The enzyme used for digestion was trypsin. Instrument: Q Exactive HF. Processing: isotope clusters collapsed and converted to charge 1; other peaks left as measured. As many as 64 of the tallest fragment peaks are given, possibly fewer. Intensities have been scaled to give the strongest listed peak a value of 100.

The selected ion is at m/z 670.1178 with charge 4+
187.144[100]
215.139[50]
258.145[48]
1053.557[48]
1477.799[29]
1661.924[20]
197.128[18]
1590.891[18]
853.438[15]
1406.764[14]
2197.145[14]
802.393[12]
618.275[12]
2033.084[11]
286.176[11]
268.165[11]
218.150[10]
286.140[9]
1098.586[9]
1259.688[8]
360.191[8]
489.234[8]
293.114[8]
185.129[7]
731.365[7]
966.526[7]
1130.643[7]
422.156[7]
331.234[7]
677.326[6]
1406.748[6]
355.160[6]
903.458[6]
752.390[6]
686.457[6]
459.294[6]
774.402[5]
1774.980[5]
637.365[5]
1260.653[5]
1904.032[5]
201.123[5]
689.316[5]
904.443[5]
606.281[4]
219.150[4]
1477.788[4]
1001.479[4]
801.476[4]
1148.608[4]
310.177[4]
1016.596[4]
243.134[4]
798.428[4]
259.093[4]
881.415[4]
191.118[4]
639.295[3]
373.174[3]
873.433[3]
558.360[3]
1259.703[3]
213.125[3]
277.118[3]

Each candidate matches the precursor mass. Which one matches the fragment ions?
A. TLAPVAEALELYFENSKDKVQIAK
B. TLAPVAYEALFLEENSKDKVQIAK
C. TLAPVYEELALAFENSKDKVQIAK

C, i.e. TLAPVYEELALAFENSKDKVQIAK.

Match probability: 99%
Annotation:
- y2+, 218.150
- y3+, 331.234
- y4+, 459.294
- y5+, 558.360
- y6+, 686.457
- y7+, 801.476
- y9+, 1016.596
- y10+, 1130.643
- y11+, 1259.688
- y12+, 1406.764
- y13+, 1477.799
- y14+, 1590.891
- y15+, 1661.924
- y16+, 1774.980
- y17+, 1904.032
- y18+, 2033.084
- y19++, 1098.586
- b2+, 215.139
- b3+, 286.176
- b7+, 774.402
- b8+, 903.458
- y2-NH3+, 201.123
- b2-H2O+, 197.128
- b3-H2O+, 268.165
- a2+, 187.144
- int. LA, 185.129
- int. EL, 243.134
- int. EE, 259.093
- int. FE, 277.118
- int. YE, 293.114
- int. PVY, 360.191
- int. YEE, 422.156
- int. PVYE, 489.234
- int. PVYEE, 618.275
- int. PVYEEL, 731.365